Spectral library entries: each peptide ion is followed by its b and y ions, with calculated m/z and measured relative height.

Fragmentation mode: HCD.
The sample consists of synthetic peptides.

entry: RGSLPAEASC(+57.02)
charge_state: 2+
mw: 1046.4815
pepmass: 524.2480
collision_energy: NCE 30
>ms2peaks
1. 179.0485/100 [y1]
2. 256.1530/4 [b5²⁺]
3. 266.0805/79 [y2]
4. 291.6715/3 [b6²⁺]
5. 337.1176/12 [y3]
6. 356.1928/16 [b7²⁺]
7. 391.7114/9 [b8²⁺]
8. 414.2459/31 [b4]
9. 435.2274/6 [b9²⁺]
10. 466.1602/2 [y4]
11. 582.3358/27 [b6]
12. 634.2501/11 [y6]
13. 711.3784/85 [b7]
14. 782.4155/78 [b8]
15. 869.4476/62 [b9]

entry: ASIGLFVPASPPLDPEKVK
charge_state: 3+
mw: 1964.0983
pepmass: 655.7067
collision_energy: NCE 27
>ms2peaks
1. 147.1128/2 [y1]
2. 159.0764/5 [b2]
3. 246.1812/1 [y2]
4. 300.6894/1 [y5²⁺]
5. 329.1819/12 [b4]
6. 442.2660/4 [b5]
7. 463.2713/2 [y8²⁺]
8. 511.7977/32 [y9²⁺]
9. 555.3137/9 [y10²⁺]
10. 589.3344/2 [b6]
11. 590.8323/1 [y11²⁺]
12. 600.3715/17 [y5]
13. 639.3586/100 [y12²⁺]
14. 688.4028/3 [b7]
15. 688.8928/22 [y13²⁺]
16. 715.3985/2 [y6]
17. 762.4271/21 [y14²⁺]
18. 818.9691/8 [y15²⁺]
19. 828.4825/1 [y7]
20. 847.4798/33 [y16²⁺]
21. 904.0219/4 [y17²⁺]
22. 925.5353/12 [y8]
23. 943.5247/1 [b10]
24. 1022.5881/24 [y9]
25. 1109.6201/7 [y10]
26. 1180.6572/3 [y11]
27. 1277.7100/25 [y12]

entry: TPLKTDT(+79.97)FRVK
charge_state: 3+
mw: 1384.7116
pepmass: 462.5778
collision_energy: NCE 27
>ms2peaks
1. 147.1128/29 [y1]
2. 199.1077/21 [b2]
3. 246.1812/5 [y2]
4. 275.1790/24 [y4²⁺]
5. 312.1918/14 [b3]
6. 328.6843/12 [b6²⁺]
7. 365.6860/4 [y5²⁺]
8. 402.2823/4 [y3]
9. 440.2867/100 [b4]
10. 473.7233/8 [y7²⁺]
11. 537.7708/16 [y8²⁺]
12. 549.3508/16 [y4]
13. 642.8392/51 [y10²⁺]
14. 656.3614/9 [b6]
15. 946.4394/10 [y7]

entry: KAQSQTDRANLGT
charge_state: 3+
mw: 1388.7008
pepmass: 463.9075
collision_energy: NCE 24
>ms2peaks
1. 120.0655/7 [y1]
2. 177.0870/3 [y2]
3. 458.2358/100 [b8²⁺]
4. 550.7758/21 [b10²⁺]
5. 607.3178/15 [b11²⁺]
6. 635.8286/17 [b12²⁺]